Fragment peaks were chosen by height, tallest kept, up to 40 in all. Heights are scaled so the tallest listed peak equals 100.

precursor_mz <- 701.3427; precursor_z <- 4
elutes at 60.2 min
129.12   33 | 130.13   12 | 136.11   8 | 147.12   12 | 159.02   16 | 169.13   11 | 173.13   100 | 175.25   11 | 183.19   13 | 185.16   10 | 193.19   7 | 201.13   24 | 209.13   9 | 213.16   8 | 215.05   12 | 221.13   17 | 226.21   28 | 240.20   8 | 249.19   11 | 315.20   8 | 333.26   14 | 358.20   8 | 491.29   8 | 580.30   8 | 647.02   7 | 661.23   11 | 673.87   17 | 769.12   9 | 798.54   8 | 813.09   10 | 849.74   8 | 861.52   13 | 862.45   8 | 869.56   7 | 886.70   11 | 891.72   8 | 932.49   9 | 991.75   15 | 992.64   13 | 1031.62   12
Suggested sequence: TVTFM(ox)PKPLFGDNGSGMHAHQSLWK [85%] / other [15%]
Formula: C126H188N34O35S2
Precursor error: -0.0 ppm
Share of listed intensity explained: 52%
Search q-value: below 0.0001
Protein: Glutamine synthetase (glnA, A0R079)
Species: Mycolicibacterium smegmatis
Measured neutral mass: 2801.342 Da
Peak labels: 129.12 (y(1)-H2O), 147.12 (y(1)), 159.02 (imm W), 173.13 (a(2)), 183.19 (b(2)-H2O), 201.13 (b(2)), 315.20 (y(2)-H2O), 333.26 (y(2)), 661.23 (y(5)), 798.54 (y(6)), 813.09 (y(15)^2), 869.56 (y(7)), 886.70 (y(16)^2), 991.75 (y(18)^2), 1031.62 (b(9))

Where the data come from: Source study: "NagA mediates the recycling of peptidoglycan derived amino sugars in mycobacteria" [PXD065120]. The sample originates from Mycolicibacterium smegmatis. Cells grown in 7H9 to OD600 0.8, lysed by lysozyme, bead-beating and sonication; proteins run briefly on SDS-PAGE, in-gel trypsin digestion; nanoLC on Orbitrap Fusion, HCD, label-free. Sample details: material: whole cells; medium: Middlebrook 7H9; time: mid-exponential phase (OD600 0.8); genotype: wild type. The protein sample was treated with trypsin for digestion. Spectrometer: Orbitrap Fusion. The fragment scans are low resolution (about ±0.5 m/z).